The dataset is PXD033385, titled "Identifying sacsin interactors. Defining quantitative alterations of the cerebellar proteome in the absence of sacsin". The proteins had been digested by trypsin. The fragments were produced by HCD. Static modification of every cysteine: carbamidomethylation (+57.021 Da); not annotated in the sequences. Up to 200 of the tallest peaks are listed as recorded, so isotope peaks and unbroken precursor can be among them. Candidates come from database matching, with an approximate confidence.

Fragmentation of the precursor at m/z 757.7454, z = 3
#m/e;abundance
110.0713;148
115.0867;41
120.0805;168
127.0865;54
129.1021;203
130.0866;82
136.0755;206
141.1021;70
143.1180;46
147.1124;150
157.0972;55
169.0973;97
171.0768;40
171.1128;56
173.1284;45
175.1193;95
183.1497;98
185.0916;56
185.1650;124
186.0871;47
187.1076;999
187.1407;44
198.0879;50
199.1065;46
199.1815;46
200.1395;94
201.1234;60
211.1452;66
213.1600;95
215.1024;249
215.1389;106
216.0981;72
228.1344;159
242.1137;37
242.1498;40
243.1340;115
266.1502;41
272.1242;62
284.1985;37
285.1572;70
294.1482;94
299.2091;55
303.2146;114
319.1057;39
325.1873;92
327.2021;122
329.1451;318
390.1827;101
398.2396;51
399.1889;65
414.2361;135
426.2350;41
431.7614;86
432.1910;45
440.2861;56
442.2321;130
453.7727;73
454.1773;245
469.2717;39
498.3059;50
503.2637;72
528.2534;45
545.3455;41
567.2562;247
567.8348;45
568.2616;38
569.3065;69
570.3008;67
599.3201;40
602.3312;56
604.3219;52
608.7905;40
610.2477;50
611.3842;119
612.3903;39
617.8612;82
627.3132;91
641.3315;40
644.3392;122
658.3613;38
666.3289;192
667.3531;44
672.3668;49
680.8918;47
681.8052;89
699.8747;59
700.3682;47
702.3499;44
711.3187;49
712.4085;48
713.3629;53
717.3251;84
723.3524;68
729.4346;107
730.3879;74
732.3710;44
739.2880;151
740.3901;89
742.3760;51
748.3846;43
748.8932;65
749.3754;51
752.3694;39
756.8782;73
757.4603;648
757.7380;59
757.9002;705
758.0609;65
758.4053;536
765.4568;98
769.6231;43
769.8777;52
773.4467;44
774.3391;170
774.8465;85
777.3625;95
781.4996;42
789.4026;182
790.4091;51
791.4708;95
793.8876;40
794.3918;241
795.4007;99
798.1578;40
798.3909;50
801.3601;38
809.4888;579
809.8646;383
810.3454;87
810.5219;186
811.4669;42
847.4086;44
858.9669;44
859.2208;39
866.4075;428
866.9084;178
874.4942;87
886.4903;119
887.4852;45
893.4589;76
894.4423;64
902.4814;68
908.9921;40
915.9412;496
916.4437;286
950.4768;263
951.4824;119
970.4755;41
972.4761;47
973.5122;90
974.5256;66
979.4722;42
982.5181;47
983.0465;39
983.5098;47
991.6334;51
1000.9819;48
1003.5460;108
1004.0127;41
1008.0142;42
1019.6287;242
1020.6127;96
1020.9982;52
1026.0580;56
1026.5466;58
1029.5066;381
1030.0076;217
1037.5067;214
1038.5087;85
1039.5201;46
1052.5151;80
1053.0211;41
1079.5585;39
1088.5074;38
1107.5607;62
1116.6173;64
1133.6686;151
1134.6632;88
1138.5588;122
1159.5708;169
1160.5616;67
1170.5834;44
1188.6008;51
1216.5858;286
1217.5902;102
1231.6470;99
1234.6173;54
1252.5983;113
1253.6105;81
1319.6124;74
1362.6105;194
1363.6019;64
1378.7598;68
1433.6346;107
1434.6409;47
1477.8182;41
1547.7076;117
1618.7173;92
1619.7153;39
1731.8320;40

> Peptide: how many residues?
Its length is 20 residues.

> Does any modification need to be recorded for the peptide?
Yes; oxidation on M19.

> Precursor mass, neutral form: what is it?
Result 2270.214 Da; calc: (m/z − 1.00728) × 3.

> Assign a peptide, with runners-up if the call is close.
IEVRIPTPLNTSGVQVICM(ox)K
How sure: secure
Also possible: none

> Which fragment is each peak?
b7 809.4888, y8 950.4768, y4 567.2562, y3 454.1773, b9 1019.6287, y6 794.3918, y9 1037.5067, y1-18 129.1021, y5 666.3289, b10 1133.6686, y1 147.1124, y10 1138.5588, int VQV 327.2021, b5 611.3842, y8 isotope 951.4824, b2 243.1340, y11 1252.5983, a2 215.1389, y3-64 390.1827, y6 isotope 795.4007, y6-17 777.3625, b7-18 791.4708, y2 294.1482, int PLN 325.1873, y9-64 973.5122, b10 isotope 1134.6632, y9 isotope 1038.5087, b11^2 617.8612, y1-17 130.0866, y11 isotope 1253.6105, y7 893.4589, y6-64 730.3879, b8^2 453.7727, y4-64 503.2637, int GVQ 285.1572, b13 1378.7598, y13-17^2 723.3524, parent^3 757.7380, int VQVI 440.2861, y5-64 602.3312, y11-64 1188.6008, a9 991.6334, b4 498.3059, b13-18^2 680.8918, y9 2nd isotope 1039.5201, int TPLN 426.2350, b14 1477.8182, b5 isotope 612.3903, y19^2 1079.5585, y4 isotope 568.2616

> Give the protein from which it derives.
AP-2 complex subunit mu (AP2M1, Q96CW1, Homo sapiens), residues 320 to 339; the same sequence is also encoded elsewhere (other genes: 1).

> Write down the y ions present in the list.
y1, y2, y3, y4, y5, y6, y7, y8, y9, y10, y11 and y19.